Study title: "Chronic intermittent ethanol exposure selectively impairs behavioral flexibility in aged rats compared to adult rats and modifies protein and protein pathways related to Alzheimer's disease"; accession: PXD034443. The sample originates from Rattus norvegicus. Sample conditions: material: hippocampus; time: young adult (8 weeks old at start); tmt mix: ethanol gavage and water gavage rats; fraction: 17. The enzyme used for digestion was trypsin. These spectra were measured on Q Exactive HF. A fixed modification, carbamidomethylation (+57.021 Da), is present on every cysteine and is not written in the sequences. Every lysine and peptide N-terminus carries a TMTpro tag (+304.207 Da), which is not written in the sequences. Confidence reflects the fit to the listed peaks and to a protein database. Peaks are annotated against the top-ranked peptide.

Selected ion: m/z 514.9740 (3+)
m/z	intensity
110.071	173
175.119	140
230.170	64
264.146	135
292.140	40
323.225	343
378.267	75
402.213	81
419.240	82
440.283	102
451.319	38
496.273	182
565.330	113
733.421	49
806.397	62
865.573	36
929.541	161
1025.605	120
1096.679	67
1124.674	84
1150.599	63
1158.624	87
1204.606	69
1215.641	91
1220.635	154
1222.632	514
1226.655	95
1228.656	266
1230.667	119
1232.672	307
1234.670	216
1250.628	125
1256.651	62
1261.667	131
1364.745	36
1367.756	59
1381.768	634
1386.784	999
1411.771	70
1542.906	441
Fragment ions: y1 175.119, y3-NH3 402.213, y3 419.240, y6 806.397, b2 865.573, b3 1025.605, a4 1096.679, b4 1124.674, parent 1542.906
First choice: KQCVPFR - 0.90
Elemental formula: C57[13C]14H117N15[15N]4O16S; Theoretical neutral mass: 1541.8997 Da; Matched intensity: 17%; Backbone bonds with an ion: 5 of 6; Observed mass: 1541.900 Da; Residues whose order the peaks leave open: P5-F6